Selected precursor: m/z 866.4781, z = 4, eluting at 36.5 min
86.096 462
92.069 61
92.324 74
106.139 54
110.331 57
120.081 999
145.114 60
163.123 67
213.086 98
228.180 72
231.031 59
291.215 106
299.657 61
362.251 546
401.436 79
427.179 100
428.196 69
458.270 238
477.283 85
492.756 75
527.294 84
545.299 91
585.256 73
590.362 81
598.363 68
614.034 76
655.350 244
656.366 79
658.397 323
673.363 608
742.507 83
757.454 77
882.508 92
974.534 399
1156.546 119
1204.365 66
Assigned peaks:
m/z 291.215: y1
m/z 362.251: y2
m/z 477.283: y3
m/z 590.362: y4
m/z 974.534: y16^2
m/z 458.270: b3
m/z 545.299: b4
m/z 673.363: b5
m/z 1156.546: b10
m/z 527.294: b4-H2O
m/z 655.350: b5-H2O
m/z 213.086: internal-PD
m/z 427.179: internal-PDVD
m/z 86.096: imm L/I
m/z 120.081: imm F
Proposed sequence: [iTRAQ4plex]-ELASQPDVDGFLVGGASLK[iTRAQ4plex]PEFVDIIN[Deamidated]AK[iTRAQ4plex]
Posterior probability: 90%
Alternatives: none found
Modified residues: an iTRAQ 4-plex tag on the N-terminus, an iTRAQ 4-plex tag on K19, deamidation on N27 and an iTRAQ 4-plex tag on K29 | Molecular formula: C149[13C]9H252N35[15N]3O48 | Calculated monoisotopic mass: 3461.8659 Da

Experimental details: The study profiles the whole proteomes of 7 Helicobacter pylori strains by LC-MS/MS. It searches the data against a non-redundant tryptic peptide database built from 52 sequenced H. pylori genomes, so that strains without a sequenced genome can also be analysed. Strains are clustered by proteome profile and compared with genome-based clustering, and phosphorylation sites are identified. The sample: organism: Helicobacter pylori. The enzyme used for digestion was trypsin.